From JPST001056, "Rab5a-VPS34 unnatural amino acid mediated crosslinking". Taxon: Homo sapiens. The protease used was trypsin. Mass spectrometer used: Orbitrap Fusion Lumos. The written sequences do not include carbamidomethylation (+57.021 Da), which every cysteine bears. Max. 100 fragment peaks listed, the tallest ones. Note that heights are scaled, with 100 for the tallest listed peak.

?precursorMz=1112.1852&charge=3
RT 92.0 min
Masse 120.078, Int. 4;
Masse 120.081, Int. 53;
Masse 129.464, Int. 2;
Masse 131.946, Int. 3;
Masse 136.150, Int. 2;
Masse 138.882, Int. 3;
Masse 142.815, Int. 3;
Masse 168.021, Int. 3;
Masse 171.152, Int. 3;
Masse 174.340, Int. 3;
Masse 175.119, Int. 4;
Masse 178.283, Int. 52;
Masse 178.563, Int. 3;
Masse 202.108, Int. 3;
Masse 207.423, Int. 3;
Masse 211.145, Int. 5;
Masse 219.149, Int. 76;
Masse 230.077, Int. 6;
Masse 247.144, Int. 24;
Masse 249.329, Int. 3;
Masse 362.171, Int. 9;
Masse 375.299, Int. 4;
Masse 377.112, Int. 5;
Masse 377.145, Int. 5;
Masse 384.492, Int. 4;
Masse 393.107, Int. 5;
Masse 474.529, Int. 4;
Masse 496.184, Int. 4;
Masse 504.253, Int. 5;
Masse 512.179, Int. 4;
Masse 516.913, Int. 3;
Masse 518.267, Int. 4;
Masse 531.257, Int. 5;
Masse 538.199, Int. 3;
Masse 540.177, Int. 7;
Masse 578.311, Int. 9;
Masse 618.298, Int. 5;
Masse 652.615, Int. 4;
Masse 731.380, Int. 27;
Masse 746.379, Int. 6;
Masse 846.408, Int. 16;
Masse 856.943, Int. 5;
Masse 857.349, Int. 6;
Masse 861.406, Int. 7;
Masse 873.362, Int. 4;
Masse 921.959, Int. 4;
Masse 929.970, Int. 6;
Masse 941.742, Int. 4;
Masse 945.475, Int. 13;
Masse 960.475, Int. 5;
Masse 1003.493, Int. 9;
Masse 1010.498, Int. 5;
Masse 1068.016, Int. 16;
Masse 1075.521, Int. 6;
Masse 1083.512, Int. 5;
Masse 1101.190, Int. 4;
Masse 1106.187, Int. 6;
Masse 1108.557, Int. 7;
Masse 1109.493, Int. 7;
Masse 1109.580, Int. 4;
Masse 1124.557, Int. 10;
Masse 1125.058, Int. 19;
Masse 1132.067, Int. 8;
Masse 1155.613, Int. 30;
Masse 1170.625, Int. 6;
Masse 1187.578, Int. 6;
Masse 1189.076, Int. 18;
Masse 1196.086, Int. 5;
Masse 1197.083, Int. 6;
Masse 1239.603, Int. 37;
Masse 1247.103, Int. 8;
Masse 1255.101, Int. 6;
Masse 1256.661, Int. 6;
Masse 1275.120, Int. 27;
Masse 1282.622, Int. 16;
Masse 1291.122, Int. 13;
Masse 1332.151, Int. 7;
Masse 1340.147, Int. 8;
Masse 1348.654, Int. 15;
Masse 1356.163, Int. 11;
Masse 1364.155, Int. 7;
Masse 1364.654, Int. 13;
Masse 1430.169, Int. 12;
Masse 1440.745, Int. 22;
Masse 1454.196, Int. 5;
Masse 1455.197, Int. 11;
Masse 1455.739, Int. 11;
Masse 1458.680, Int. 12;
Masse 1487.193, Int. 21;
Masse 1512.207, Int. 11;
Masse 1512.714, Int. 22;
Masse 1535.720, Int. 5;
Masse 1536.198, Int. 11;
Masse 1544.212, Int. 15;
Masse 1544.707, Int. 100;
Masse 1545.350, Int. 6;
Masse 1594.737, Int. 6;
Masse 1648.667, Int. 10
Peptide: FVDGGM[Oxidation]FATELEYM[Oxidation]RDPSTPLVDLNSNQR
Match confidence: confident
Close rivals: none found
Share of listed intensity explained: 48% | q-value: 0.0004 | Protein: Phosphoinositide 3-kinase regulatory subunit 4 (PIK3R4, Q99570) | Species: Homo sapiens | Precursor neutral mass: 3333.534 Da | Order not shown by the fragments: F1-V2, M6-T9, E10-D16, P17-S18, P20-L21, S26-Q28
Fragment assignments: 1544.707 = y27 2+; 219.149 = a2; 120.081 = immonium F; 1155.613 = y10; 731.380 = y6; 247.144 = b2; 1512.714 = y27-CH4SO 2+; 1440.745 = y13; 1487.193 = y26 2+; 846.408 = y7; 945.475 = y8; 1430.169 = y24 2+; 1458.680 = y25 2+; 1536.198 = y27-NH3 2+; 1455.197 = y26-CH4SO 2+; 362.171 = b3; 578.311 = y10 2+; 1197.083 = y20 2+; 1256.661 = y11; 230.077 = internal DGG; 1106.187 = prec-H2O 3+; 618.298 = y5; 377.112 = internal DGGM[Oxidation]; 211.145 = internal PL; 504.253 = y4; 175.119 = y1